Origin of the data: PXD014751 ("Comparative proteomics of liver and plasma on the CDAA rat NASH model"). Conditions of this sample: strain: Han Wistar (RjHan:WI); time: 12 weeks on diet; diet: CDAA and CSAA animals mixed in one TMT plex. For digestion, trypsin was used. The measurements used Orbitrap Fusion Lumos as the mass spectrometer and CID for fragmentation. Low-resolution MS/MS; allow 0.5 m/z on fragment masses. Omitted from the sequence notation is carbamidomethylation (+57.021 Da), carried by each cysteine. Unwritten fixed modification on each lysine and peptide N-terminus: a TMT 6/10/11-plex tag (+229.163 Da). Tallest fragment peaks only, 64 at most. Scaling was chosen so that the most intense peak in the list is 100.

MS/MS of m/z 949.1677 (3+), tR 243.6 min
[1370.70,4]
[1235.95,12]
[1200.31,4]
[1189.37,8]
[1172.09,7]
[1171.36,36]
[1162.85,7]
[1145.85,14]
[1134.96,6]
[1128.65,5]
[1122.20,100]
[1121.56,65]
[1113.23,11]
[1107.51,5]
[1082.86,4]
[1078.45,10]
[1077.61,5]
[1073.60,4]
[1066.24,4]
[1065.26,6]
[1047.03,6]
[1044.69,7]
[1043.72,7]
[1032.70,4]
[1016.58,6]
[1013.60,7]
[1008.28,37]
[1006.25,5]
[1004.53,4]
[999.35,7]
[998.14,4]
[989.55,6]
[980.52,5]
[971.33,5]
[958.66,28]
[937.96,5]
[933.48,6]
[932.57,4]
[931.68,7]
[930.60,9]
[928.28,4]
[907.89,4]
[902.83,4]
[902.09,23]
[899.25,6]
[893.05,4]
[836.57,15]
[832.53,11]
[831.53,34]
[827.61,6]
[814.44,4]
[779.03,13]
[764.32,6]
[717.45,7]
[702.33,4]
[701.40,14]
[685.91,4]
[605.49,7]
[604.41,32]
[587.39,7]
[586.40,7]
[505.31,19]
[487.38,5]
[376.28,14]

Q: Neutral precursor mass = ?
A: Neutral mass = 3 × (m/z − 1.00728) = 2844.481 Da.

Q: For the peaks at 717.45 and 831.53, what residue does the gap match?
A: They sit 114.08 apart, and that matches asparagine (N) (residue mass 114.04).

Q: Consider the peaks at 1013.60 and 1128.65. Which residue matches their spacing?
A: Here the gap is 115.05, a match for aspartate (D) with its residue mass of 115.03.

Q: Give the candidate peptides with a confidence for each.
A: LLMNPTNDGGQWDMLVNIVEK [99%]

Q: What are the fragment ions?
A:
* 376.28 = y1
* 487.38 = y2-H2O
* 505.31 = y2
* 586.40 = y3-H2O
* 604.41 = y3
* 605.49 = y3 M+1
* 685.91 = b11++
* 701.40 = b4
* 702.33 = b4 M+1
* 717.45 = y4
* 779.03 = b12++
* 831.53 = y5
* 832.53 = y5 M+1
* 836.57 = b13++
* 902.09 = b14++
* 930.60 = y6
* 958.66 = b15++
* 1008.28 = b16++
* 1013.60 = b7
* 1043.72 = y7
* 1121.56 = b18++
* 1128.65 = b8
* 1171.36 = b19++
* 1235.95 = b20++
* 1370.70 = b11